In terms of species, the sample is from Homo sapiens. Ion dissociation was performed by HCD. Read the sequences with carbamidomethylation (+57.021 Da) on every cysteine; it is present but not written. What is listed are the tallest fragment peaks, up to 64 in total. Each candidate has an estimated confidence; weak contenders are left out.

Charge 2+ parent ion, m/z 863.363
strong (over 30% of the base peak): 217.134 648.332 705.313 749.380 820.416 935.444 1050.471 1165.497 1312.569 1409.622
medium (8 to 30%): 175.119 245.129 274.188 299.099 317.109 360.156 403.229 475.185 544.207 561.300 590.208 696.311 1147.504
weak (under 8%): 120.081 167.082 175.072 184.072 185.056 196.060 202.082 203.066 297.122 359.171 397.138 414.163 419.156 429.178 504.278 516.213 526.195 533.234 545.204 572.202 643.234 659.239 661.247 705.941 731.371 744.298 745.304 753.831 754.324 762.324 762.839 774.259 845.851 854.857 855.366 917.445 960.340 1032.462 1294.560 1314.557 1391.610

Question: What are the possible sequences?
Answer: DSNPFDDDATSGTEVR (very high)

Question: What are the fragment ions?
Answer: 705.313 is y13++ | 1165.497 is y11 | 749.380 is y7 | 1409.622 is y13 | 820.416 is y8 | 1050.471 is y10 | 648.332 is y6 | 935.444 is y9 | 217.134 is internal PF-CO | 1312.569 is y12 | 360.156 is internal PFD | 561.300 is y5 | 274.188 is y2 | 475.185 is internal PFDD | 590.208 is internal PFDDD | 175.119 is y1 | 696.311 is y13-H2O++ | 403.229 is y3 | 245.129 is internal PF | 317.109 is b3 | 544.207 is b5-NH3 | 299.099 is b3-H2O | 414.163 is b4 | 120.081 is Imm-F | 203.066 is b2 | 185.056 is b2-H2O | 504.278 is y4 | 661.247 is internal PFDDDA | 175.072 is a2 | 1294.560 is y12-H2O | 731.371 is y7-H2O | 855.366 is precursor-NH3++ isotope | 854.857 is precursor-NH3++ | 397.138 is b4-NH3 | 1032.462 is y10-H2O | 1391.610 is y13-H2O | 359.171 is internal NPF | 774.259 is b7-NH3 | 202.082 is internal SN | 184.072 is internal SN-H2O